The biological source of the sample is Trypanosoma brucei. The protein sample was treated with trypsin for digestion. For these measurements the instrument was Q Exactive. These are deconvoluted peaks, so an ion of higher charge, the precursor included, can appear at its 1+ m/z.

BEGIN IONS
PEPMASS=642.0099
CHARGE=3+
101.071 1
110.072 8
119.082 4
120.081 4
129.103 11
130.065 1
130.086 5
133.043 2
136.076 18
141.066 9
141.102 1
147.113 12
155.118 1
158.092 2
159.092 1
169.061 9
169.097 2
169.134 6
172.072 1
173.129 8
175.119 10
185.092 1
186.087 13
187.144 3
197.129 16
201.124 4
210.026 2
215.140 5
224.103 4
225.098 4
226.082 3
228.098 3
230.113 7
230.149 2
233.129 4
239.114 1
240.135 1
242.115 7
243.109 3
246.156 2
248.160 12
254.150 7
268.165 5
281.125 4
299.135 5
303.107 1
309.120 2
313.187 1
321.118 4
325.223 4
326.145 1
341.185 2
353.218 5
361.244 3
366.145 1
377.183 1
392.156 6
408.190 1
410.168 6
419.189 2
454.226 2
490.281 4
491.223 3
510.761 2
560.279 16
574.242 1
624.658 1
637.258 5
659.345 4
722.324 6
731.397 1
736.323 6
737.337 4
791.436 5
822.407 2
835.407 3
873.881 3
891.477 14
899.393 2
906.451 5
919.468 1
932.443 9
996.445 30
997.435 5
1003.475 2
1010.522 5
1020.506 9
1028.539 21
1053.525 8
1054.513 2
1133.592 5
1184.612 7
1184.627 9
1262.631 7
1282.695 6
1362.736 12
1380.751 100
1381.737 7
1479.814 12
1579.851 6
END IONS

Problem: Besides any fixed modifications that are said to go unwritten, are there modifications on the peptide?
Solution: No, none.

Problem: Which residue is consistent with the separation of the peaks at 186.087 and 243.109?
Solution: The gap amounts to 57.022; the matching residue is glycine (G) at residue mass 57.021.

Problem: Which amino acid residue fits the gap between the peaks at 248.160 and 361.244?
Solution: Subtraction gives 113.084, which matches the residue mass of leucine or isoleucine (L/I) (113.084).

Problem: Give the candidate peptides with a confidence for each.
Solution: ANGTTVPVGVHTSNVEITK - 0.99

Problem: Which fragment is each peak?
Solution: 110.072 H immonium, 129.103 y1-H2O, 130.086 y1-NH3, 147.113 y1, 158.092 a2, 169.061 b2-NH3, 169.134 VP-CO internal, 172.072 NG internal, 173.129 TV-CO internal, 186.087 b2, 187.144 IT-CO internal, 197.129 VP internal, 201.124 TV internal, 215.140 IT internal, 225.098 b3-H2O, 226.082 b3-NH3, 230.149 y2-H2O, 239.114 HT internal, 243.109 b3, 248.160 y2, 254.150 PVG internal, 326.145 b4-H2O, 353.218 VPVG internal, 361.244 y3, 891.477 y8, 1010.522 y9-H2O, 1028.539 y9, 1184.627 y11, 1362.736 y13-H2O, 1380.751 y13, 1479.814 y14

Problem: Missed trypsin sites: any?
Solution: There are none.

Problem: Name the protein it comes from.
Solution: 60S ribosomal protein L26, putative (Tb08.11J15.540, Q57YL9), residues 87 to 105 (other genes whose proteins hold it: 1).

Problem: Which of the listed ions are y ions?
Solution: y1, y2, y3, y8, y9, y11, y13 and y14.